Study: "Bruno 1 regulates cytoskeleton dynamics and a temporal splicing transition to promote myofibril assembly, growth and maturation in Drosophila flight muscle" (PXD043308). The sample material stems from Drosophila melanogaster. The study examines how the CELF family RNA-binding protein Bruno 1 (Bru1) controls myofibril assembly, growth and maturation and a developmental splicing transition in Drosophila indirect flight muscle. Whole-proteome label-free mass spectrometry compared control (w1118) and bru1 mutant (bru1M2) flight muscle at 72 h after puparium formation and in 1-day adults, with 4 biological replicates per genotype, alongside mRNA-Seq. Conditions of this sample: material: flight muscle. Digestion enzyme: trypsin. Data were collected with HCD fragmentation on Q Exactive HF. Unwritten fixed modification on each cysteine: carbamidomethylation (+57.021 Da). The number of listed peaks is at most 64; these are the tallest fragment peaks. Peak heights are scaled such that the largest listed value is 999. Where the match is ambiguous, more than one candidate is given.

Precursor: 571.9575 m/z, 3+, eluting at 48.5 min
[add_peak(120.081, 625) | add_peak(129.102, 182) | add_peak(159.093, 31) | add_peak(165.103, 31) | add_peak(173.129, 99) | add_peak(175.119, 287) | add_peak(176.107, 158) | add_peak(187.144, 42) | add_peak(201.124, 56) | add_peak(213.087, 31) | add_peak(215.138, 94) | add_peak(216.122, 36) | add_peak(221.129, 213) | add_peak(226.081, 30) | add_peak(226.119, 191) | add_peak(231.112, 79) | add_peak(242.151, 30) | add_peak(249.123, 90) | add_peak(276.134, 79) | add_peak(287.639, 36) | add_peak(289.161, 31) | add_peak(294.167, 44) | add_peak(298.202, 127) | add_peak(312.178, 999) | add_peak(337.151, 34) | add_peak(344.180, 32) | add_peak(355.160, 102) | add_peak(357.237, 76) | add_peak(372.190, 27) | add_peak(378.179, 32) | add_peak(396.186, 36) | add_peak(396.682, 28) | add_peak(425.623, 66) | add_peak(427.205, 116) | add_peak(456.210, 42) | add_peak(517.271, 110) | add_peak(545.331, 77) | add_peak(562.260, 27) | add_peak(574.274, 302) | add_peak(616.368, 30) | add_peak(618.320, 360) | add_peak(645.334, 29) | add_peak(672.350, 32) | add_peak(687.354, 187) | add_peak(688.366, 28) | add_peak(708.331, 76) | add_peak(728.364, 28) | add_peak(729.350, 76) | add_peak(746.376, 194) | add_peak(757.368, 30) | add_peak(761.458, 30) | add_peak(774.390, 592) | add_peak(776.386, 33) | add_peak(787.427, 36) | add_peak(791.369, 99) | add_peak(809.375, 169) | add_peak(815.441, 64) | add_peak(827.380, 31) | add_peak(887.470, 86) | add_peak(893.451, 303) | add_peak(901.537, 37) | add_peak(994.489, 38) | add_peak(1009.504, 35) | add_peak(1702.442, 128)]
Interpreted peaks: imm F 120.081; internal IS-28 173.129; y1 175.119; internal TI-28 187.144; internal IS 201.124; internal TI 215.138; b2-18 226.081; b4-18^2+ 226.119; y4^2+ 287.639; y2-18 294.167; y2 312.178; y5^2+ 344.180; b3-17 355.160; b3 372.190; y3 427.205; internal PQET 456.210; y4 574.274; y5 687.354; b6-18 708.331; y6-17 757.368; y6 774.390; b7-18 809.375; b7 827.380; y7 887.470; b9-18 1009.504
Leading candidate: ENKPQETISLFDHR
Match confidence: very high, 99%
Calculated monoisotopic mass: 1712.8482 Da; Error: +1.4 ppm; Cleavages seen: 8 of 13; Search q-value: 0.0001; Precursor neutral mass: 1712.851 Da
Likely also present: FTFQTEVNR/2 at m/z 571.29, with b2 249.123; y2 289.161; y4 517.271; y5 618.320; y6 746.376; y7 893.451; y8 994.489